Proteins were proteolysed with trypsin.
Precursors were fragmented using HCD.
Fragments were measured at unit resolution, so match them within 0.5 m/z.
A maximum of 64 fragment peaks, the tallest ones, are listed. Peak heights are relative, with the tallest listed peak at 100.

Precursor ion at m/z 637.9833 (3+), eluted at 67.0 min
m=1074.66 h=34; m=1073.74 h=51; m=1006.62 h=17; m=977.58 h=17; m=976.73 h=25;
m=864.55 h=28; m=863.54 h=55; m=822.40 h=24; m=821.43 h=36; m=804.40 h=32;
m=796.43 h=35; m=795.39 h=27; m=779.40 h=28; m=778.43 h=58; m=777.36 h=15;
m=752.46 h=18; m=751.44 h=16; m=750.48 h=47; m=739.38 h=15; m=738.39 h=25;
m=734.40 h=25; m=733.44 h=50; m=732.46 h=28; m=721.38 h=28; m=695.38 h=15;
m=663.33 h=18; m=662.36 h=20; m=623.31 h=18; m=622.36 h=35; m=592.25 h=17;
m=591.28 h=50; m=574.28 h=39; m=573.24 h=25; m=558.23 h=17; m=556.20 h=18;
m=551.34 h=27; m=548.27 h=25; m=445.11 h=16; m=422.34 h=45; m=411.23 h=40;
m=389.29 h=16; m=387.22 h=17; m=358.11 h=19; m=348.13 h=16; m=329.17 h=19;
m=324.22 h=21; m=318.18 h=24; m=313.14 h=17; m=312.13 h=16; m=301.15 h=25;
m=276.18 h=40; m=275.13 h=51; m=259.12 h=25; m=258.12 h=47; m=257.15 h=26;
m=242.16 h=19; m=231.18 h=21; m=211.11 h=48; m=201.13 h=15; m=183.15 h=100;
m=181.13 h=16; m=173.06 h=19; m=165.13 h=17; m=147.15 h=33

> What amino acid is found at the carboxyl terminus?
It is lysine (K).

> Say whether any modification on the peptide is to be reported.
Modified: yes (carbamylation on the N-terminus).

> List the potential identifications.
[Carbamyl]-HHGSEFTPLLQAEFQK - 0.85; none of these - 0.15

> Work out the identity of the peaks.
y1 (147.15), b1 (181.13), y2 (275.13), b8³⁺ (313.14), b2 (318.18), y3 (422.34), y4 (551.34), b5-H2O (573.24), b5 (591.28), b5 M+1 (592.25), y5 (622.36), y5 M+1 (623.31), y6-H2O (732.46), y6-NH3 (733.44), y6-NH3 M+1 (734.40), b6 (738.39), b6 M+1 (739.38), y6 (750.48), y6 M+1 (751.44), b7-H2O (821.43), b7-H2O M+1 (822.40), y7 (863.54), y7 M+1 (864.55), y8 (976.73), y8 M+1 (977.58), y9 (1073.74), y9 M+1 (1074.66)

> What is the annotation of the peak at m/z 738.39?
m/z 738.39 is b6: the first 6 residues (HHGSEF), charge 1+.

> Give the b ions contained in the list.
b1, b2, b5, b6 and b8.